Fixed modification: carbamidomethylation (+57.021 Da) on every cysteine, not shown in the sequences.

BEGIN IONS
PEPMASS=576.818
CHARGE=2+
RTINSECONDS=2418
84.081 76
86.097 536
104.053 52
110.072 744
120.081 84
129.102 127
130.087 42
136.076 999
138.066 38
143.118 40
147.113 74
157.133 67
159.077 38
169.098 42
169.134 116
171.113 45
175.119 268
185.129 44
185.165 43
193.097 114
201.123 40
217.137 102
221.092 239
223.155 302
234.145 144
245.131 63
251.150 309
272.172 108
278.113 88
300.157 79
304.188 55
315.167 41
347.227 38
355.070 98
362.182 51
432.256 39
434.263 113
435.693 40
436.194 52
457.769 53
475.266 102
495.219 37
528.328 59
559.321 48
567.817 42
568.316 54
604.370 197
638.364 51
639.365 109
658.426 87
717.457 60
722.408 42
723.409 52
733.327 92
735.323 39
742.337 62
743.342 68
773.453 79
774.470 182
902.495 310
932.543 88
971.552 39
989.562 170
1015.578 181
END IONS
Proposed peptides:
- YGGTGLGLSISK: firm, 99%
Mods: none; Chemical formula: C51H85N13O17; Calculated mass: 1151.6186 Da; Intensity explained: 46%; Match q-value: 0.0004; Protein: Circadian input-output histidine kinase CikA (FRAAL6414, Q0RBZ3); Position in protein: 1022-1033; Protein's organism: Frankia alni; Order not fixed by the main ion series: G7-L8
Fragment matches: 147.11 (y1); 234.15 (y2); 347.23 (y3); 434.26 (y4); 604.37 (y6); 717.46 (y7); 774.47 (y8); 932.54 (y10); 989.56 (y11); 221.09 (b2); 278.11 (b3); 129.10 (y1-H2O); 130.09 (y1-NH3); 457.77 (y10-H2O^2); 971.55 (y11-H2O); 193.10 (a2); 567.82 (prec-H2O^2); 143.12 (int GL-CO); 159.08 (int GT); 171.11 (int GL); 201.12 (int LS); 84.08 (imm K-NH3); 86.10 (imm L/I); 136.08 (imm Y); 568.32 (prec-H2O^2 isotope)

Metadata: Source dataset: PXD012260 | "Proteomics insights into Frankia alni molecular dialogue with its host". Sample from Frankia alni ACN14a. Recorded for this sample: strain: ACN14a. Protein digestion was performed with trypsin. Instrument | Q Exactive.